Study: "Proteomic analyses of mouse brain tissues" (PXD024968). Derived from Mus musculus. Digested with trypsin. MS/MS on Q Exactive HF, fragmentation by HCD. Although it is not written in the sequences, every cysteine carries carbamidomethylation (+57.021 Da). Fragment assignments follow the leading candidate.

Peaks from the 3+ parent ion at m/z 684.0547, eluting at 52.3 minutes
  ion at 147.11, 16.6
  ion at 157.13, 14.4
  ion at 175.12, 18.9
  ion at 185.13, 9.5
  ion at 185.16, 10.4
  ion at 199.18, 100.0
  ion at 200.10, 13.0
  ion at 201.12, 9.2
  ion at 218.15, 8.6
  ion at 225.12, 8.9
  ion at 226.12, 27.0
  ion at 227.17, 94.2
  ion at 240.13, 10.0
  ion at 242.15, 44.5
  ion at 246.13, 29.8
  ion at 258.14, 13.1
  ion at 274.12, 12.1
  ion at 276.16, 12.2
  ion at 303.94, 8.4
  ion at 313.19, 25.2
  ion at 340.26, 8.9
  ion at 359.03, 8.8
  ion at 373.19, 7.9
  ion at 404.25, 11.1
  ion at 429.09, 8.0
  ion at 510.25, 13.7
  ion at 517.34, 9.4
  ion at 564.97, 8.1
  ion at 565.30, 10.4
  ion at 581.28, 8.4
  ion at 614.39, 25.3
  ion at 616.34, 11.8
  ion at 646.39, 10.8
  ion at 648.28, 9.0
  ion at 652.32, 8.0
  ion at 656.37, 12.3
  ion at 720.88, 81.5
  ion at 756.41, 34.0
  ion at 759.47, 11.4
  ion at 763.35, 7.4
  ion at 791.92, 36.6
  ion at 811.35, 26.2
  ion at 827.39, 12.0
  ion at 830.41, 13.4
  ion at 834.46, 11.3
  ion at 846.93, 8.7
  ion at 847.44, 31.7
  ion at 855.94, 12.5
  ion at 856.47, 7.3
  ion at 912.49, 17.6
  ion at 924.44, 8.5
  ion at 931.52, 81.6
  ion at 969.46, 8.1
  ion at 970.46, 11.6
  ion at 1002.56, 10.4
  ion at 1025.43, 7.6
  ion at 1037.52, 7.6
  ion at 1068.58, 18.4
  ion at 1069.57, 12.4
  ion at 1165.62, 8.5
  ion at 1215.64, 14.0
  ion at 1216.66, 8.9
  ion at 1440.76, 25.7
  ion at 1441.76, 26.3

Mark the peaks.
147.11 (y1) | 276.16 (y2) | 404.25 (y3) | 517.34 (y4) | 614.39 (y5) | 834.46 (y7) | 931.52 (y8) | 1068.58 (y9) | 1215.64 (y10) | 1440.76 (y12) | 720.88 (y12^2) | 756.41 (y13^2) | 791.92 (y14^2) | 855.94 (y15^2) | 912.49 (y16^2) | 227.17 (b2) | 340.26 (b3) | 1216.66 (b11) | 258.14 (y2-H2O) | 846.93 (y15-H2O^2) | 847.44 (y15-NH3^2) | 199.18 (a2) | 200.10 (internal QA) | 226.12 (internal PQ) | 240.13 (internal AAP) | 242.15 (internal LQ) | 313.19 (internal LQA) | 373.19 (internal PQF) | 510.25 (internal PQFH) | 1441.76 (y12 M+1)

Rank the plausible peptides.
LLLQAAPQFHPGYPLKEK, almost certain

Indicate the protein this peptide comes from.
Titin (Ttn, A2ASS6), residues 32409 to 32426.

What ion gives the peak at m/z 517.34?
Ion: y4. m/z: 517.34. Corresponds to the last 4 residues (LKEK), charge 1+.

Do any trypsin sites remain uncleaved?
Number missed: 1, directly after K16.

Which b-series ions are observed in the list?
b2, b3 and b11.